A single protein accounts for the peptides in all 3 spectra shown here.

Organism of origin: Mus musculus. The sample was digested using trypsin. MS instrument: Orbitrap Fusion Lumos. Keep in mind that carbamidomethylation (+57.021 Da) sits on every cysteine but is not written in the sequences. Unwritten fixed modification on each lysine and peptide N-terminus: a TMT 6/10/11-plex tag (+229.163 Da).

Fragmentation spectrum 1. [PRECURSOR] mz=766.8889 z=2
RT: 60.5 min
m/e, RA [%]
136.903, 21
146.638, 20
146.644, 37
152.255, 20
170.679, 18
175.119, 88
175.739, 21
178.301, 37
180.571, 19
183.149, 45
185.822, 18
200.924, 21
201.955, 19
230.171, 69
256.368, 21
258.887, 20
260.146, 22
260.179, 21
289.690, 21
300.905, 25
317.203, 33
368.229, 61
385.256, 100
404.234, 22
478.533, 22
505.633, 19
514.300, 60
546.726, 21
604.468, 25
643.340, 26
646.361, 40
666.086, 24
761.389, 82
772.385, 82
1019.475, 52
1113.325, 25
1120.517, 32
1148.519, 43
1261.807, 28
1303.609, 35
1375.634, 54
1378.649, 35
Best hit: SSLEDEEEPIR (very strong, 99%)
Peak assignments: y1 at 175.12 | y3 at 385.26 | y4 at 514.30 | y5 at 643.34 | y6 at 772.39 | b1 at 317.20 | b2 at 404.23 | b4 at 646.36 | b5 at 761.39 | b7 at 1019.48 | b8 at 1148.52 | y3-NH3 at 368.23 | a8 at 1120.52 | cleaved tag at 230.17

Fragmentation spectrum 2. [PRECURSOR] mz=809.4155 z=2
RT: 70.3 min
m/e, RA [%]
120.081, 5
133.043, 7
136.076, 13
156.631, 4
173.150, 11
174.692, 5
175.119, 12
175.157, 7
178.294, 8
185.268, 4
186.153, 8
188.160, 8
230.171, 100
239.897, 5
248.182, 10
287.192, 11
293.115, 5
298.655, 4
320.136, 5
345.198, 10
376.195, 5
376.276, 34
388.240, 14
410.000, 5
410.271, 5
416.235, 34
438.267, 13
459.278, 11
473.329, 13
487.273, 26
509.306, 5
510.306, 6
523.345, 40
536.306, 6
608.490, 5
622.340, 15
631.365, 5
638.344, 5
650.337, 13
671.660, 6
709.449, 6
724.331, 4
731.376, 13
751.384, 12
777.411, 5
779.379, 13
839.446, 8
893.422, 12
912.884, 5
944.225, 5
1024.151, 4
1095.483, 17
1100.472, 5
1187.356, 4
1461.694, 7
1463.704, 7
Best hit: GEAYENSDFK (very strong, 99%)
Peak assignments: y1 at 376.28 | y2 at 523.35 | y5 at 839.45 | b1 at 287.19 | b2 at 416.24 | b3 at 487.27 | b4 at 650.34 | b5 at 779.38 | b6 at 893.42 | b8 at 1095.48 | a2 at 388.24 | a3 at 459.28 | a4 at 622.34 | a5 at 751.38 | imm. F at 120.08 | imm. Y at 136.08 | cleaved tag at 230.17

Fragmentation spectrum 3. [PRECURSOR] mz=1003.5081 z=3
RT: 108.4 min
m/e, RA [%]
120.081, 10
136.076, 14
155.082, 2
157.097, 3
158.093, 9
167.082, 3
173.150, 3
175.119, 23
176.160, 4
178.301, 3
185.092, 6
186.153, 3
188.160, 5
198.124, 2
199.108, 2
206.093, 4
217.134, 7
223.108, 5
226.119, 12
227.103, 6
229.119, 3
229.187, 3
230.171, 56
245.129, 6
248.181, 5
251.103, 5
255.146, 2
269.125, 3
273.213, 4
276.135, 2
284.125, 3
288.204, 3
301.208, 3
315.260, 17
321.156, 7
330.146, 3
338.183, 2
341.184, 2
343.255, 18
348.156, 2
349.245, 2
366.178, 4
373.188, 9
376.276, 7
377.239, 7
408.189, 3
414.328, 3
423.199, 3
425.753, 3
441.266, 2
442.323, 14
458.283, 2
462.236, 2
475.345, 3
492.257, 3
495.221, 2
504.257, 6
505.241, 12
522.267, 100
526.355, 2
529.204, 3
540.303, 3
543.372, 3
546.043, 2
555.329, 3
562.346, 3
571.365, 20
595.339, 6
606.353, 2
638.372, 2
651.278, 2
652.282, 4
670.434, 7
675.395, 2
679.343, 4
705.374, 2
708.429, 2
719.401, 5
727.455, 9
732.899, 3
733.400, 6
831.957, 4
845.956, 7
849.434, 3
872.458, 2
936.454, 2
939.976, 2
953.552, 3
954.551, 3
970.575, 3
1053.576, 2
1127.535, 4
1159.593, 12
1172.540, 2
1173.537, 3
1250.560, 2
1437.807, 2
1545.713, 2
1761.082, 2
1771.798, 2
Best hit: LVEVGPEREPEPQFPFQYDPSYR (very strong, 99%)
Peak assignments: y1 at 175.12 | y2 at 338.18 | y4 at 522.27 | y9 at 1172.54 | b1 at 343.26 | b2 at 442.32 | b3 at 571.37 | b4 at 670.43 | b5 at 727.46 | b7 at 953.55 | b8^2 at 555.33 | b11^2 at 732.90 | y1-NH3 at 158.09 | y2-NH3 at 321.16 | y3-NH3 at 408.19 | y4-H2O at 504.26 | y4-NH3 at 505.24 | a1 at 315.26 | a2 at 414.33 | a3 at 543.37 | internal GP at 155.08 | internal VG at 157.10 | internal PS-H2O at 167.08 | internal PS at 185.09 | internal PQ-CO at 198.12 | internal PE-CO at 199.11 | internal FP-CO at 217.13 | internal SY-CO at 223.11 | internal PQ at 226.12 | internal PE at 227.10 | internal VE at 229.12 | internal FP at 245.13 | internal SY at 251.10 | internal QF at 276.14 | internal GPE at 284.13 | internal PSY-H2O at 330.15 | internal PSY at 348.16 | internal PQF at 373.19 | internal PFQYD at 651.28 | imm. F at 120.08 | imm. Y at 136.08 | cleaved tag at 230.17 | b11^2+i at 733.40 | b7+i at 954.55 | y9+i at 1173.54

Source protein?
G-protein coupled receptor-associated sorting protein 1 (Gprasp1, Q5U4C1).

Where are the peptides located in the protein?
GEAYENSDFK (181-190), SSLEDEEEPIR (628-638), LVEVGPEREPEPQFPFQYDPSYR (1048-1070).

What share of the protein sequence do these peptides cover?
44 of its 1347 residues (3%).